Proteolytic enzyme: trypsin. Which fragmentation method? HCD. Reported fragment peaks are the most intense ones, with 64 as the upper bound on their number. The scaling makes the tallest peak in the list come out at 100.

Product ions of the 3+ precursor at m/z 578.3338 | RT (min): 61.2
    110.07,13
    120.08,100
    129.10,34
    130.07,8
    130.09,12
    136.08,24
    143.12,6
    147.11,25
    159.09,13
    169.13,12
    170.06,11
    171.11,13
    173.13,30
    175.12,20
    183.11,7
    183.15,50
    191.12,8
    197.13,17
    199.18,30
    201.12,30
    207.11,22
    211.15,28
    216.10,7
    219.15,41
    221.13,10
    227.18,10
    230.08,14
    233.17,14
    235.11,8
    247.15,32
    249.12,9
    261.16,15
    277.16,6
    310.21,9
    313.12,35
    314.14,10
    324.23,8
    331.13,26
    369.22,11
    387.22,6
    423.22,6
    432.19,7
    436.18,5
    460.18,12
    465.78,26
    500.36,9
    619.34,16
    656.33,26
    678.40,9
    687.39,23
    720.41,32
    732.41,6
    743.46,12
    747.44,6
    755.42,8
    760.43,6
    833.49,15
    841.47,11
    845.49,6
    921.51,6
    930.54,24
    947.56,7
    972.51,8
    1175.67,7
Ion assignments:
- 120.08: immonium F
- 129.10: y1-H2O
- 130.07: y2-NH3(2+)
- 130.09: y1-NH3
- 147.11: y1
- 219.15: a2
- 247.15: b2
- 314.14: internal PTD
- 423.22: y3
- 619.34: y5
- 687.39: y12(2+)
- 747.44: y6
- 947.56: y8
- 1175.67: y10
Ranked matches: {"VFIPTDLSLKPVFEK": 0.99}
Modified residues: none
Formula: C84H133N17O22
Calculated mass: 1731.9811 Da
Precursor error: -0.9 ppm
Bond coverage: 8 of 14
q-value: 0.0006
Measured neutral mass: 1731.980 Da